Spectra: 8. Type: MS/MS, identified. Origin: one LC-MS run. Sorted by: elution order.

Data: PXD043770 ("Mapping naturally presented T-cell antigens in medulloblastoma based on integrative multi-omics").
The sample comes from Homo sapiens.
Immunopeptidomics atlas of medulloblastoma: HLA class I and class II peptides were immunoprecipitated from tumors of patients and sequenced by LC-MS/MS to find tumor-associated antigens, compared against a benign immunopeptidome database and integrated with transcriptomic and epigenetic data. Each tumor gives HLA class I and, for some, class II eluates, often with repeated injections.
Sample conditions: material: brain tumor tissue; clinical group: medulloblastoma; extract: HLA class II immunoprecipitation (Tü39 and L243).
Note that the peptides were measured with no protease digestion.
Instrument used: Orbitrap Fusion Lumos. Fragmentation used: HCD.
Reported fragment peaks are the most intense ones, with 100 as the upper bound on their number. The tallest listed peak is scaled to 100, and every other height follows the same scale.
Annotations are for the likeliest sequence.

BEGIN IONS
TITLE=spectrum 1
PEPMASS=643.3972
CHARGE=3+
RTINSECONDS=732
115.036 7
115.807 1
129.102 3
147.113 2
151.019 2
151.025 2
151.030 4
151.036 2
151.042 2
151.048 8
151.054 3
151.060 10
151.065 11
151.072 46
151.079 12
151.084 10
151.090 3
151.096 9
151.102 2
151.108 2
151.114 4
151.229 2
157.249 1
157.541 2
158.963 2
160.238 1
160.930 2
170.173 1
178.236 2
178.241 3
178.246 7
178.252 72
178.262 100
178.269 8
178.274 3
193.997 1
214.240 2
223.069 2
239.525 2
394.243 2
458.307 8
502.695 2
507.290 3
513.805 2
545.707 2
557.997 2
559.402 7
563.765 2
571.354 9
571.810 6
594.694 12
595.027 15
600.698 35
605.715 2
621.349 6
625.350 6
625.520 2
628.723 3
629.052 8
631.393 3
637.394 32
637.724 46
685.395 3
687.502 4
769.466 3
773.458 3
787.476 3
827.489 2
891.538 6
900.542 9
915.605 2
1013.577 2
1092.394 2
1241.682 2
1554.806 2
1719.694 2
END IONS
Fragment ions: 147.113 [y1] | 559.402 [y4] | 687.502 [y5] | 915.605 [y7] | 458.307 [y7(2+)] | 571.354 [y9(2+)] | 900.542 [y15(2+)] | 600.698 [y15(3+)] | 787.476 [b7] | 394.243 [b7(2+)] | 1013.577 [b9] | 507.290 [b9(2+)] | 571.810 [b10(2+)] | 1241.682 [b11] | 621.349 [b11(2+)] | 685.395 [b12(2+)] | 827.489 [b14(2+)] | 891.538 [b15(2+)] | 129.102 [y1-H2O] | 769.466 [b7-H2O] | 637.394 [parent-H2O(3+)] | 637.724 [parent-NH3(3+)]
Candidates:
- KVRKSSTPEEVKKRKK	99%
Elemental formula: C83H154N28O24
Mass error: +0.4 ppm
Share of listed intensity explained: 32%
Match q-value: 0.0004

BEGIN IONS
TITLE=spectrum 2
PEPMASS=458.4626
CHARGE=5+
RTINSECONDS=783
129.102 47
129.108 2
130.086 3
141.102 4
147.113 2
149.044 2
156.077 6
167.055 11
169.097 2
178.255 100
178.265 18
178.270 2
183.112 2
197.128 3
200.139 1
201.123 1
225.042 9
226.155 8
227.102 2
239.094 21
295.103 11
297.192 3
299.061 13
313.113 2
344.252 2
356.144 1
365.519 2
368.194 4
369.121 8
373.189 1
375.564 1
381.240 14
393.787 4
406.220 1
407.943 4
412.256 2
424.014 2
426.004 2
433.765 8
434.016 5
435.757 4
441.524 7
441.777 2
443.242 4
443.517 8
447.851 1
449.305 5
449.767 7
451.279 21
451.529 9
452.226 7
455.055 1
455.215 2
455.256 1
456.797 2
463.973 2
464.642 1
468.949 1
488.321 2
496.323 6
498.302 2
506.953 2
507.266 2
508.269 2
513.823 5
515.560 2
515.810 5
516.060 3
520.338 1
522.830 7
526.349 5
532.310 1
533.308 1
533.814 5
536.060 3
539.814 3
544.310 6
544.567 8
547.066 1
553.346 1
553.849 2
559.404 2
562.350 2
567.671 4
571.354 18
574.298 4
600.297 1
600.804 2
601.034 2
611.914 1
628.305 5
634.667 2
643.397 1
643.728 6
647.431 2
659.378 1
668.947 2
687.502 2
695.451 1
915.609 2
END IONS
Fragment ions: 147.113 [y1] | 559.404 [y4] | 687.502 [y5] | 344.252 [y5(2+)] | 393.787 [y6(2+)] | 915.609 [y7] | 522.830 [y8(2+)] | 571.354 [y9(2+)] | 381.240 [y9(3+)] | 567.671 [y14(3+)] | 643.397 [y16(3+)] | 574.298 [b10(2+)] | 129.102 [y1-H2O] | 130.086 [y1-NH3] | 449.305 [y7-H2O(2+)] | 513.823 [y8-H2O(2+)] | 562.350 [y9-H2O(2+)] | 455.055 [parent-NH3(5+)] | 455.256 [parent-NH3(5+) iso1]
Candidates:
- NDMKVRKSSTPEEVKKRKK	90%
Elemental formula: C96H174N32O30S
Mass error: -1.2 ppm
Share of listed intensity explained: 23%
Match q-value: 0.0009

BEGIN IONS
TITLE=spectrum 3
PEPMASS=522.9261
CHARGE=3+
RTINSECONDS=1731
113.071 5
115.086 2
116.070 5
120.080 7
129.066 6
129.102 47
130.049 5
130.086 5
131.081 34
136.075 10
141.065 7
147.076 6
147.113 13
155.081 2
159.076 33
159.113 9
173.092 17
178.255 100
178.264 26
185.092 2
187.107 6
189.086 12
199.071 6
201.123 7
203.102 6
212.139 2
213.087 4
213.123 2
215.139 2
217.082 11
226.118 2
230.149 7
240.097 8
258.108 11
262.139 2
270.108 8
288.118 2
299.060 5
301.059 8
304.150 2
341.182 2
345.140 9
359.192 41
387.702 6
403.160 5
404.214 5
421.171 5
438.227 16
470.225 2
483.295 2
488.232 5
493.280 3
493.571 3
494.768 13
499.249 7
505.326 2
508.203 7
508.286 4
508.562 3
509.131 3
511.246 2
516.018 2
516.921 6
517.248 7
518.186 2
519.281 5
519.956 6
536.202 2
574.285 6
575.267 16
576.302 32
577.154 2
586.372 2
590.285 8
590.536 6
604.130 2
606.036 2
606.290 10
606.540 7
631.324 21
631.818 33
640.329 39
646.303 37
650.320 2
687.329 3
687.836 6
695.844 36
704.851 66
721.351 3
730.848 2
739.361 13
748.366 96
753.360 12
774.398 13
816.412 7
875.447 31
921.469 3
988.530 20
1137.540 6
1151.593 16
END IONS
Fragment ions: 147.113 [y1] | 262.139 [y2] | 359.192 [y3] | 488.232 [y4] | 575.267 [y5] | 646.303 [y6] | 774.398 [y7] | 387.702 [y7(2+)] | 875.447 [y8] | 438.227 [y8(2+)] | 988.530 [y9] | 494.768 [y9(2+)] | 1151.593 [y10] | 576.302 [y10(2+)] | 640.329 [y11(2+)] | 704.851 [y12(2+)] | 748.366 [y13(2+)] | 499.249 [y13(3+)] | 159.076 [b2] | 288.118 [b3] | 921.469 [b8] | 129.102 [y1-H2O] | 130.086 [y1-NH3] | 341.182 [y3-H2O] | 470.225 [y4-H2O] | 631.324 [y11-H2O(2+)] | 631.818 [y11-NH3(2+)] | 695.844 [y12-H2O(2+)] | 739.361 [y13-H2O(2+)] | 141.065 [b2-H2O] | 270.108 [b3-H2O] | 131.081 [a2] | 516.921 [parent-H2O(3+)] | 517.248 [parent-NH3(3+)] | 185.092 [int. PD-CO] | 189.086 [int. SE-CO] | 199.071 [int. SE-H2O] | 212.139 [int. TK-H2O] | 213.087 [int. PD] | 215.139 [int. LT] | 217.082 [int. SE] | 230.149 [int. TK] | 240.097 [int. EQ-H2O] | 258.108 [int. EQ] | 345.140 [int. SEQ] | 403.160 [int. EQY-H2O] | 421.171 [int. EQY] | 508.203 [int. SEQY] | 136.075 [imm(Y)]
Candidates:
- ASEQYLTKASEPDK	99%
Elemental formula: C67H107N17O26
Mass error: -0.5 ppm
Share of listed intensity explained: 70%
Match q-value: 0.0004

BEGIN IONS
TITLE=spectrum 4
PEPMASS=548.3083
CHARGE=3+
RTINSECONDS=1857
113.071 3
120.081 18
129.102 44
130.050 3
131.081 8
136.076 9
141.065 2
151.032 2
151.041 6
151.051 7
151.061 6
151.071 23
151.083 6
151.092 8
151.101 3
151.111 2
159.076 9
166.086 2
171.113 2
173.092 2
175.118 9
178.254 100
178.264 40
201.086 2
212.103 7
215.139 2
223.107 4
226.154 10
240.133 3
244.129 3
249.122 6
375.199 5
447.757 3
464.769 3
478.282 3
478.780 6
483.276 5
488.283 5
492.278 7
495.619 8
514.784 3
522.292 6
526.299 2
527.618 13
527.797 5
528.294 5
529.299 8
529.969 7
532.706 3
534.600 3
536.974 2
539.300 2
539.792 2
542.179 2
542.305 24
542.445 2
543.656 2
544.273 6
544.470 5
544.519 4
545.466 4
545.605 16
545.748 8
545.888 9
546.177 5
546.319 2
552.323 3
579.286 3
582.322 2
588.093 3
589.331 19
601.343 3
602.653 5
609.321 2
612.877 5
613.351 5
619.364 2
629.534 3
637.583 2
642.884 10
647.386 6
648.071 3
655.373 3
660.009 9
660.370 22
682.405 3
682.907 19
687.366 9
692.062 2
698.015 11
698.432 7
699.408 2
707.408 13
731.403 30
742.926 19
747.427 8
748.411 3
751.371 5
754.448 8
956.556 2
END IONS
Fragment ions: 175.118 [y1] | 375.199 [y3] | 488.283 [y4] | 589.331 [y5] | 660.370 [y6] | 731.403 [y7] | 956.556 [y9] | 478.780 [y9(2+)] | 522.292 [y10(2+)] | 642.884 [y12(2+)] | 707.408 [y13(2+)] | 742.926 [y14(2+)] | 495.619 [y14(3+)] | 529.299 [y15(3+)] | 159.076 [b2] | 244.129 [b5(2+)] | 687.366 [b7] | 492.278 [b10(2+)] | 527.797 [b11(2+)] | 141.065 [b2-H2O] | 212.103 [b3-H2O] | 582.322 [b6-H2O] | 447.757 [b9-H2O(2+)] | 483.276 [b10-H2O(2+)] | 131.081 [a2] | 542.305 [parent-H2O(3+)] | 528.294 [b11(2+) iso1]
Candidates:
- GTAEKLSPKAATLAER	99%
Elemental formula: C70H123N21O24
Mass error: -1.2 ppm
Share of listed intensity explained: 31%
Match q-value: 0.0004

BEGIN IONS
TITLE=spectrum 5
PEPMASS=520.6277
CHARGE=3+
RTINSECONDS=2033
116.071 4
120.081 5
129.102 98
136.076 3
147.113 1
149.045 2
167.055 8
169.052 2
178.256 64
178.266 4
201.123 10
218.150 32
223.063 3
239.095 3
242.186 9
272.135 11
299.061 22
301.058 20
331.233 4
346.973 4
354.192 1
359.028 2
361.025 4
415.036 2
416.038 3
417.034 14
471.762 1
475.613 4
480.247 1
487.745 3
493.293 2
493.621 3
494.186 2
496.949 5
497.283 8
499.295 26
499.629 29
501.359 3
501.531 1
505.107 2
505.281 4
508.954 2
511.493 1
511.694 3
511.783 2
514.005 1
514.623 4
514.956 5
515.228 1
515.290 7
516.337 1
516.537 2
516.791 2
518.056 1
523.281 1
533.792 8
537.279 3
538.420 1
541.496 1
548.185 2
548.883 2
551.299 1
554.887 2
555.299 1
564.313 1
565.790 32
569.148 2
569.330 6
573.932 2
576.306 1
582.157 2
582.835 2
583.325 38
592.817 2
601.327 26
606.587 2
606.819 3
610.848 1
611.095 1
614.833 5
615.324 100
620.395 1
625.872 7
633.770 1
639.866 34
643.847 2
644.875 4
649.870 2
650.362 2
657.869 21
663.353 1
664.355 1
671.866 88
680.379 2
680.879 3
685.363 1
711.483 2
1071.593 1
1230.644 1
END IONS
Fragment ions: 218.150 [y2] | 331.233 [y3] | 644.875 [y12(2+)] | 272.135 [b2] | 487.745 [b8(2+)] | 537.279 [b9(2+)] | 565.790 [b10(2+)] | 615.324 [b11(2+)] | 671.866 [b12(2+)] | 201.123 [y2-NH3] | 663.353 [b12-NH3(2+)] | 499.295 [parent-CH4SO(3+)] | 514.623 [parent-H2O(3+)] | 514.956 [parent-NH3(3+)] | 499.629 [parent-CH4SO(3+) iso1] | 515.290 [parent-NH3(3+) iso1]
Candidates:
- RDM[Oxidation]RQTVAVGVIKA	90%
Elemental formula: C65H118N22O20S
Mass error: -0.0 ppm
Share of listed intensity explained: 41%
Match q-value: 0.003

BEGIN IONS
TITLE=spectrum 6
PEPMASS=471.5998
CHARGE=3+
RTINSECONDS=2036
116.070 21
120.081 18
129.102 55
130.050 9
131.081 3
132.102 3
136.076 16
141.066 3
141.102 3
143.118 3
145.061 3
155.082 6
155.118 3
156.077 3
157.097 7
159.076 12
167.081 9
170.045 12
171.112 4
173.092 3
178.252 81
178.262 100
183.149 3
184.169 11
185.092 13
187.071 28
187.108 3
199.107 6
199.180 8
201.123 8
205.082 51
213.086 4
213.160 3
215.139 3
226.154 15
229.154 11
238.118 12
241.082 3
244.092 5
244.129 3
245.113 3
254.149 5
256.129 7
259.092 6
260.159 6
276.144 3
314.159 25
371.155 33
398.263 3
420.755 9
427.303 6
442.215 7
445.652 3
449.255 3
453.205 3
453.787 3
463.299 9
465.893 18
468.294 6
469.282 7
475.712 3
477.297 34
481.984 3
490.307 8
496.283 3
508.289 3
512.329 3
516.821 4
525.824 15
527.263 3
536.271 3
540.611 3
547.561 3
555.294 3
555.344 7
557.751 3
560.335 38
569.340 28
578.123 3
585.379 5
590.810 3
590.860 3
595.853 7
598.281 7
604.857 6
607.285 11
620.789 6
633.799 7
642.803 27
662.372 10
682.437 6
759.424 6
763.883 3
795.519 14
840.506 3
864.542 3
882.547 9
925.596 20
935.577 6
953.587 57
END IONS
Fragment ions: 205.082 [y2] | 682.437 [b7] | 795.519 [b8] | 398.263 [b8(2+)] | 882.547 [b9] | 953.587 [b10] | 477.297 [b10(2+)] | 525.824 [b11(2+)] | 604.857 [b13(2+)] | 662.372 [b14(2+)] | 187.071 [y2-H2O] | 864.542 [b9-H2O] | 935.577 [b10-H2O] | 468.294 [b10-H2O(2+)] | 516.821 [b11-H2O(2+)] | 560.335 [b12-H2O(2+)] | 595.853 [b13-H2O(2+)] | 925.596 [a10] | 238.118 [int. SAP-H2O] | 256.129 [int. SAP] | 371.155 [int. PSAD]
Candidates:
- GGAKRVIISAPSADA	99%
Elemental formula: C60H105N19O20
Mass error: -0.5 ppm
Share of listed intensity explained: 33%
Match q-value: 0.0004

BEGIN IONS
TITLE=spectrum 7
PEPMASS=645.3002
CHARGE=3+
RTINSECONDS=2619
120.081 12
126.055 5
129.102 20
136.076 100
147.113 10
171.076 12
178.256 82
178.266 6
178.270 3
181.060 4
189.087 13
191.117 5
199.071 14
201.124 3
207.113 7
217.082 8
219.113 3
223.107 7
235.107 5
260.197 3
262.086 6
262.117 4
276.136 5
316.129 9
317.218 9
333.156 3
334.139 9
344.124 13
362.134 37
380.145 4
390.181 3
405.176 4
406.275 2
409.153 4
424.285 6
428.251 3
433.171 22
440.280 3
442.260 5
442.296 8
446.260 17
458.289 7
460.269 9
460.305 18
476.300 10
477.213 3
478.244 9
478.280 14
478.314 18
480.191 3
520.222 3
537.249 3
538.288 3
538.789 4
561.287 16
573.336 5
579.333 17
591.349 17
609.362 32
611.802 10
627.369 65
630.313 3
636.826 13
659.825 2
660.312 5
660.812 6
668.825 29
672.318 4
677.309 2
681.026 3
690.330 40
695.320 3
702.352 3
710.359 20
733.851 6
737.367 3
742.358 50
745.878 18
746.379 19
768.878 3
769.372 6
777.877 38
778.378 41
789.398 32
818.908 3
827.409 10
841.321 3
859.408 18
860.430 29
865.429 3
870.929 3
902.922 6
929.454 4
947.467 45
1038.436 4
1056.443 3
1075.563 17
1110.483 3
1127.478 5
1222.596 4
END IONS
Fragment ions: 147.113 [y1] | 260.197 [y2] | 317.218 [y3] | 446.260 [y4] | 561.287 [y5] | 690.330 [y6] | 789.398 [y7] | 860.430 [y8] | 947.467 [y9] | 1075.563 [y10] | 538.288 [y10(2+)] | 1222.596 [y11] | 611.802 [y11(2+)] | 668.825 [y12(2+)] | 742.358 [y13(2+)] | 777.877 [y14(2+)] | 859.408 [y15(2+)] | 902.922 [y16(2+)] | 217.082 [b2] | 380.145 [b3] | 129.102 [y1-H2O] | 428.251 [y4-H2O] | 672.318 [y6-H2O] | 929.454 [y9-H2O] | 636.826 [y12-CH4SO(2+)] | 659.825 [y12-H2O(2+)] | 660.312 [y12-NH3(2+)] | 710.359 [y13-CH4SO(2+)] | 733.851 [y13-NH3(2+)] | 745.878 [y14-CH4SO(2+)] | 768.878 [y14-H2O(2+)] | 827.409 [y15-CH4SO(2+)] | 870.929 [y16-CH4SO(2+)] | 199.071 [b2-H2O] | 362.134 [b3-H2O] | 433.171 [b4-H2O] | 841.321 [b7-H2O] | 1056.443 [b9-H2O] | 1127.478 [b10-H2O] | 189.087 [a2] | 191.117 [int. AF-CO] | 207.113 [int. YA-CO] | 219.113 [int. AF] | 235.107 [int. YA] | 262.086 [int. NM[Oxidation]] | 262.117 [int. FN] | 276.136 [int. M[Oxidation]K] | 333.156 [int. AFN] | 390.181 [int. NM[Oxidation]K] | 409.153 [int. FNM[Oxidation]] | 477.213 [int. NM[Oxidation]KS] | 480.191 [int. AFNM[Oxidation]] | 537.249 [int. FNM[Oxidation]K] | 120.081 [imm(F)] | 136.076 [imm(Y)] | 660.812 [y12-NH3(2+) iso1] | 746.379 [y14-CH4SO(2+) iso1] | 778.378 [y14(2+) iso1]
Candidates:
- ESYAFNM[Oxidation]KSAVEDEGLK	99%
Elemental formula: C83H128N20O31S
Mass error: +0.7 ppm
Share of listed intensity explained: 65%
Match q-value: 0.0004

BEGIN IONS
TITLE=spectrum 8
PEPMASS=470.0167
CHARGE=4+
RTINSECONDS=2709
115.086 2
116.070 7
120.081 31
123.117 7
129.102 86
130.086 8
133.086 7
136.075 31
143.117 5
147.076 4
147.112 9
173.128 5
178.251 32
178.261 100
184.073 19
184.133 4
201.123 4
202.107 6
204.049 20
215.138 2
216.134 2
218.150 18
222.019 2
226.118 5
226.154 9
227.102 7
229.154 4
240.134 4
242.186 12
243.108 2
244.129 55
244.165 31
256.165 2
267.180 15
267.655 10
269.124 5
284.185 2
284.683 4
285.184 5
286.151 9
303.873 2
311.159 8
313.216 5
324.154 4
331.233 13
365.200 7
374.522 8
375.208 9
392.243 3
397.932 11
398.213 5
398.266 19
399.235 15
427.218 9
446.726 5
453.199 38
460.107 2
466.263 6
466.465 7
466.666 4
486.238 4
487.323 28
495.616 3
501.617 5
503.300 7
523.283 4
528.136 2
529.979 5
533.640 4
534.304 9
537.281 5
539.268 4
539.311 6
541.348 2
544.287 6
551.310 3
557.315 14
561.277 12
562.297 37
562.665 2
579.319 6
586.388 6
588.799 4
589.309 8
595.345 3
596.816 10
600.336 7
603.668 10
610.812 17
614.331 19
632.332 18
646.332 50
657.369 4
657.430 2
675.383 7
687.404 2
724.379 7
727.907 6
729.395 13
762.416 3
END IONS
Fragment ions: 218.150 [y2] | 331.233 [y3] | 487.323 [y5] | 244.165 [y5(2+)] | 586.388 [y6] | 657.430 [y7] | 589.309 [b5] | 446.726 [b7(2+)] | 561.277 [b9(2+)] | 374.522 [b9(3+)] | 610.812 [b10(2+)] | 646.332 [b11(2+)] | 724.379 [b13(2+)] | 201.123 [y2-NH3] | 285.184 [y6-NH3(2+)] | 286.151 [b5-H2O(2+)] | 256.165 [int. VGV] | 120.081 [imm(F)]
Candidates:
- FAVRDM[Oxidation]RQTVAVGVIKA	99%
Elemental formula: C82H141N25O23S
Mass error: +1.3 ppm
Share of listed intensity explained: 22%
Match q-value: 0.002